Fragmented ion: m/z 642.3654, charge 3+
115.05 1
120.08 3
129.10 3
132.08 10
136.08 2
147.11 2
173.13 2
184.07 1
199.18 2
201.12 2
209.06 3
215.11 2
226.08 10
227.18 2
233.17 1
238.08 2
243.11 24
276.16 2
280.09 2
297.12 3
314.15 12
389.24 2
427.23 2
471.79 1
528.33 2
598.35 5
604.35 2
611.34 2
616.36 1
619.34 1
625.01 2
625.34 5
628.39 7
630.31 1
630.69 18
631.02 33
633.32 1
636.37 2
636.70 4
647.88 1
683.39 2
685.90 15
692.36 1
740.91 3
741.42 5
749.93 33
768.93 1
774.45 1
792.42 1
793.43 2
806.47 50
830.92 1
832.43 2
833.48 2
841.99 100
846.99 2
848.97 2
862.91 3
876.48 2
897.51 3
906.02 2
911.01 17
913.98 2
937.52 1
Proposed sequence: NQALQDSLLRAVQVIEK
Posterior probability: 0.99
Neutral mass: 1924.074 Da | Order taken from the database: S7-L8, R10-V12, Q13-V14
Marked peaks:
841.99  y15++
806.47  y14++
749.93  y13++
243.11  b2
685.90  y12++
314.15  b3
226.08  b2-NH3
628.39  y11++
741.42  y13-NH3++
636.70  precursor-NH3+++
129.10  y1-H2O
897.51  y16-NH3++
297.12  b3-NH3
147.11  y1
276.16  y2
201.12  int SL
427.23  b4
199.18  int LL-CO
833.48  y15-NH3++
636.37  precursor-H2O+++
173.13  int SL-CO
227.18  int LL
528.33  y9++
906.02  y16++
389.24  y3
604.35  y16+++
215.11  a2
471.79  y8++
768.93  b14++
616.36  y5

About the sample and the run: Sample conditions: run type: standard. The method of fragmentation was HCD. Origin: chemical peptide synthesis.